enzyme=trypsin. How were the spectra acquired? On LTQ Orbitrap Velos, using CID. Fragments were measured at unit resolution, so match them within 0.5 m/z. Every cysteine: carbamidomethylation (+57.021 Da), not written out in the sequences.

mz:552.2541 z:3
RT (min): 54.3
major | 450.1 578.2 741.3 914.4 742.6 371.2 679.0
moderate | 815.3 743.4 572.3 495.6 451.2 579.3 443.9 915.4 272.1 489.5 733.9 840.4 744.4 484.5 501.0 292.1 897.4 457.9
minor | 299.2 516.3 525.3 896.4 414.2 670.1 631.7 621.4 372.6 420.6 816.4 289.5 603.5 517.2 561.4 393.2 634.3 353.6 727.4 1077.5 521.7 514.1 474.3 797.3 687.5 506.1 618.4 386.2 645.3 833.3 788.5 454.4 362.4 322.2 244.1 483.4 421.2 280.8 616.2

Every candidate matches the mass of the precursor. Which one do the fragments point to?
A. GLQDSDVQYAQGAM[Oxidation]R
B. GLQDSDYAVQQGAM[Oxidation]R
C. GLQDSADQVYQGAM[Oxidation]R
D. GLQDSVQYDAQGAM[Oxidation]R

C
Matched b and y fragment ions: 13 for A, 14 for B, 21 for C and 12 for D.

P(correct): 0.99
Fragment matches:
322.2,y2
393.2,y3
450.1,y4
578.2,y5
289.5,y5(2+)
741.3,y6
371.2,y6(2+)
840.4,y7
420.6,y7(2+)
621.4,y11(2+)
679.0,y12(2+)
742.6,y13(2+)
299.2,b3
414.2,b4
572.3,b6
815.3,b8
914.4,b9
457.9,b9(2+)
1077.5,b10
603.5,b11(2+)
631.7,b12(2+)
733.9,y13-18(2+)
797.3,b8-18
897.4,b9-17
451.2,y4 13C
579.3,y5 13C
816.4,b8 13C
915.4,b9 13C